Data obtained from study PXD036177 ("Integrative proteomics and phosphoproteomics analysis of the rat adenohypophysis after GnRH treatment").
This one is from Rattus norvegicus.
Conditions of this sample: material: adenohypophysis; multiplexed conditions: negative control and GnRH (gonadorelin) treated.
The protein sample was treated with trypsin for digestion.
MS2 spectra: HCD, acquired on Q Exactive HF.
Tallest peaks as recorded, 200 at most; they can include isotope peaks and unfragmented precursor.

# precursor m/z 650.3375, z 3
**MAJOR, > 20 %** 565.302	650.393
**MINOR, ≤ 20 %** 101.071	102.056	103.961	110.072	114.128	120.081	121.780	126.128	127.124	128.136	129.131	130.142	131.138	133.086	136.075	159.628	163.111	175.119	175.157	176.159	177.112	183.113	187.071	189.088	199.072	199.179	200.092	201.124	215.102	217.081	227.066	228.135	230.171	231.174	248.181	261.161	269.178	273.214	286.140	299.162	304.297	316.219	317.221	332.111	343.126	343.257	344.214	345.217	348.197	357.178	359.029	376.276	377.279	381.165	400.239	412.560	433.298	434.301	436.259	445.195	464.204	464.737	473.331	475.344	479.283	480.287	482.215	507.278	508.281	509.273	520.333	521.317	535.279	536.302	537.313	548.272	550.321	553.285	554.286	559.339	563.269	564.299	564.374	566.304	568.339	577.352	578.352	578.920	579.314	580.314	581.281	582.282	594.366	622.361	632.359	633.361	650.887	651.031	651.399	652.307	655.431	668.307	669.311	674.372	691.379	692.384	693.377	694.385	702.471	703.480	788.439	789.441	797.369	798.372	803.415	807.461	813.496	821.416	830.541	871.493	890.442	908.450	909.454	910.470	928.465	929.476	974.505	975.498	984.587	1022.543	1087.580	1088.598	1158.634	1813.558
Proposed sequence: (+229.16)-C(+47.98)TVSFLLSEDGSGK(+229.16)
How sure: highly likely, 90%
Also possible: none
Intensity explained: 28%
Backbone bonds with an ion: 12 of 13
Protein match: Hexokinase-1 (Hk1, P05708)
Position in protein: 886-899
Species: Rattus norvegicus
Precursor neutral mass: 1947.991 Da
Fragment annotation: 376.276: y1; 433.298: y2; 520.333: y3; 577.352: y4; 692.384: y5; 821.416: y6; 908.450: y7; 381.165: b1; 482.215: b2; 581.281: b3; 668.307: b4; 928.465: b6; 559.339: y4-H2O; 674.372: y5-H2O; 803.415: y6-H2O; 890.442: y7-H2O; 464.204: b2-H2O; 563.269: b3-H2O; 797.369: b5-H2O; 910.470: b6-H2O; 553.285: a3; 332.111: internal SED; 445.195: internal LSED; 102.056: E immonium; 120.081: F immonium; 230.171: cleaved tag; 126.128: reporter ion; 127.124: reporter ion; 128.136: reporter ion; 129.131: reporter ion; 130.142: reporter ion; 131.138: reporter ion; 231.174: cleaved tag M+1; 377.279: y1 M+1; 434.301: y2 M+1; 554.286: a3 M+1; 578.352: y4 M+1; 582.282: b3 M+1; 669.311: b4 M+1; 798.372: b5-H2O M+1; 909.454: y7 M+1; 929.476: b6 M+1